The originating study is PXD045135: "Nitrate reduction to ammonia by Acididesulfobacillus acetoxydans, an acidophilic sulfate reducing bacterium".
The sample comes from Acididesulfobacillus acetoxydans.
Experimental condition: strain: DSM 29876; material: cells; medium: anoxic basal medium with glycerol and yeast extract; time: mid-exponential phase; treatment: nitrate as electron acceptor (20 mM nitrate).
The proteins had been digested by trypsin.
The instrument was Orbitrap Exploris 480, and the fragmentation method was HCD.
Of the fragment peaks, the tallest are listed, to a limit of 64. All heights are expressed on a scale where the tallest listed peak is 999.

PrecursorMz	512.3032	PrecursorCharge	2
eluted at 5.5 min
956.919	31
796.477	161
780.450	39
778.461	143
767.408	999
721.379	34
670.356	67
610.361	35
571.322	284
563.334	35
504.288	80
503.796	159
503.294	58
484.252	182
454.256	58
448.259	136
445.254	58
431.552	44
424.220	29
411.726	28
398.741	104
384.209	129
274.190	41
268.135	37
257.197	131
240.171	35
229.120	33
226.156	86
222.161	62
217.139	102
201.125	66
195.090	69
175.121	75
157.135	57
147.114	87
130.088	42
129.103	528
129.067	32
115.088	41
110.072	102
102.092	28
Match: KKPSVPPDR, high
Mods: none | Chemical formula: C45H78N14O13 | Error: +4.5 ppm | Matched intensity: 45% | Protein: 2-oxoglutarate synthase subunit KorA (DEACI_2105, A0A8S0W394) | Position in protein: 192-200 | Observed mass: 1022.592 Da | Stretches of unproven order: S4-V5, P6-D8
Assignments:
175.121  y1
226.156  int(KP)
240.171  b2-NH3
257.197  b2
384.209  y7^2
448.259  y8^2
484.252  y4
503.294  precursor-H2O^2
503.796  precursor-NH3^2
670.356  y6
767.408  y7